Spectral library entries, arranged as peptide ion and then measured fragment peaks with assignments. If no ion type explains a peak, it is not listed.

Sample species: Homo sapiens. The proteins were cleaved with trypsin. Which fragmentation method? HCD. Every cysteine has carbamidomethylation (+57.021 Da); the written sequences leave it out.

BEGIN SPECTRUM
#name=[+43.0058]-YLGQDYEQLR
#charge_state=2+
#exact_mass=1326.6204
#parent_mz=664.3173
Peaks
101.071 [11.48] (Q immonium)
102.056 [4.20] (E immonium)
136.076 [91.46] (Y immonium)
143.118 [9.20] (LG-28 internal)
158.092 [7.26] (y1-17)
171.113 [10.17] (LG internal)
175.119 [34.52] (y1)
179.081 [100.00] (a1)
186.087 [7.38] (GQ internal)
207.076 [74.90] (b1)
288.203 [12.44] (y2)
299.172 [2.94] (LGQ internal)
301.114 [3.04] (GQD internal)
320.161 [8.78] (b2)
416.260 [17.30] (y3)
467.224 [7.26] (y7-18(2+))
545.306 [14.16] (y4)
708.367 [36.25] (y5)
823.393 [35.60] (y6)
991.440 [9.08] (y8-17)
1008.473 [65.14] (y8)
1121.547 [11.76] (y9)
END SPECTRUM
Est. probability: 99%

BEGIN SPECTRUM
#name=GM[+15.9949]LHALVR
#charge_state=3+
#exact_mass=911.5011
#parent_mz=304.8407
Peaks
110.071 [22.47] (H immonium)
141.066 [4.50] (b2-64)
157.133 [11.90] (AL-28 internal)
158.092 [9.47] (y1-17)
175.119 [33.96] (y1)
185.129 [5.18] (AL internal)
205.064 [5.69] (b2)
209.103 [8.44] (HA internal)
223.155 [12.29] (LH-28 internal)
251.150 [35.13] (LH internal)
257.160 [10.57] (y2-17)
274.188 [88.96] (y2)
283.508 [71.00] (parent-64(3+))
298.187 [64.94] (y5(2+))
322.187 [14.82] (LHA internal)
354.729 [19.86] (y6(2+))
387.271 [60.06] (y3)
391.208 [29.37] (b4-64)
428.248 [5.46] (y7(2+))
458.308 [100.00] (y4)
462.245 [14.33] (b5-64)
595.367 [15.93] (y5)
END SPECTRUM
Est. probability: 99%

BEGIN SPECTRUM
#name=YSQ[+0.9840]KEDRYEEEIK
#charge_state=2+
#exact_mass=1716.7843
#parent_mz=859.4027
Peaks
129.102 [35.68] (y1-18)
130.086 [17.23] (y1-17)
136.076 [23.48] (Y immonium)
147.113 [44.09] (y1)
260.197 [73.65] (y2)
371.230 [11.72] (y3-18)
389.240 [14.80] (y3)
518.282 [18.41] (y4)
669.830 [23.16] (y10(2+))
729.805 [100.00] (b11(2+))
734.355 [12.89] (y11(2+))
752.307 [23.96] (b6)
777.337 [10.61] (b12-18(2+))
786.346 [62.96] (b12(2+))
850.396 [50.00] (parent-18(2+))
850.891 [63.63] (parent-17(2+))
966.484 [27.44] (y7)
1081.511 [8.36] (y8)
1193.534 [8.66] (y9-17)
1200.517 [23.26] (b9)
1210.556 [13.16] (y9)
1329.557 [23.58] (b10)
1458.601 [67.85] (b11)
1571.691 [24.27] (b12)
END SPECTRUM
Est. probability: 99%